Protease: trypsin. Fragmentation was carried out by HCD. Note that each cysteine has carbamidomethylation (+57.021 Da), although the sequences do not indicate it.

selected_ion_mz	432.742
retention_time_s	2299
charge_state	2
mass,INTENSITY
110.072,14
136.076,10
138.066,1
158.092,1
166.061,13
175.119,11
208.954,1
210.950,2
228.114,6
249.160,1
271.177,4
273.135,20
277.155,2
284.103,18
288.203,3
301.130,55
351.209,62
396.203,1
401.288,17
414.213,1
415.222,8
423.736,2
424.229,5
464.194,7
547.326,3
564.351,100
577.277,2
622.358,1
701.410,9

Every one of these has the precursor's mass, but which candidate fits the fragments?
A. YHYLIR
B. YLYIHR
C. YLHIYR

Chosen: A (YHYLIR).

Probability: 99%
Assigned peaks:
175.12	y1
288.20	y2
401.29	y3
564.35	y4
701.41	y5
351.21	y5++
301.13	b2
464.19	b3
577.28	b4
158.09	y1-NH3
271.18	y2-NH3
547.33	y4-NH3
273.14	a2
423.74	p-H2O++
424.23	p-NH3++
249.16	int(YL-CO)
277.16	int(YL)
414.21	int(HYL)
110.07	imm H
136.08	imm Y